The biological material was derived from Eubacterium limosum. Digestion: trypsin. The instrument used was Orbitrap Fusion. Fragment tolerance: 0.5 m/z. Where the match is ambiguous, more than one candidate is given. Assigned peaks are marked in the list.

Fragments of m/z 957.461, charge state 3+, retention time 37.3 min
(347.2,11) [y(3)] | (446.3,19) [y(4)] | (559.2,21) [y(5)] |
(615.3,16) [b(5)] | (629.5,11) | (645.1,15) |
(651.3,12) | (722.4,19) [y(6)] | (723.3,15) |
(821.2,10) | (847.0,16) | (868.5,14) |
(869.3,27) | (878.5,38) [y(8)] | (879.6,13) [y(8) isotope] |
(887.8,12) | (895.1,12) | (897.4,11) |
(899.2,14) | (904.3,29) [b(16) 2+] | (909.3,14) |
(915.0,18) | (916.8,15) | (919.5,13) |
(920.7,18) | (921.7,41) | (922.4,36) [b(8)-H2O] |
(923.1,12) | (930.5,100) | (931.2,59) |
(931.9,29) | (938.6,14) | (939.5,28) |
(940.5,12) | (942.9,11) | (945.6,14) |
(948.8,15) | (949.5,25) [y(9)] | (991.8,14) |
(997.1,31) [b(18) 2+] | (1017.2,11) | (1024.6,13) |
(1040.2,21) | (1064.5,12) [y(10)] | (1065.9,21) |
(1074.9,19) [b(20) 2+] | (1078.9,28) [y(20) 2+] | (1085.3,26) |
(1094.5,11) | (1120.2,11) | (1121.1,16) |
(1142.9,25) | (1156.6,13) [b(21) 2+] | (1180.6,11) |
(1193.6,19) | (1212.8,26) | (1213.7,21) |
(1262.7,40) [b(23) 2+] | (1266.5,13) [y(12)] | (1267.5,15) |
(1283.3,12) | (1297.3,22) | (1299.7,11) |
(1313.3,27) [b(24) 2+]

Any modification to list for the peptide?
No, none.

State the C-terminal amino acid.
It is arginine (R).

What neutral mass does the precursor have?
2869.361 Da = 3 × (m/z − 1.00728).

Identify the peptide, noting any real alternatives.
EDIEKVPELSMMAMSDDAGVYIVTAR, probability 99%

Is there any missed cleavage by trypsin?
The enzyme failed to cut after K5, giving a count of 1.

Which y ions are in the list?
y3, y4, y5, y6, y8, y9, y10, y12 and y20.

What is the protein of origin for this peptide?
Homoserine O-acetyltransferase (metA, A0A6N3E5W5), residues 200 to 225 (shared; other genes: 1).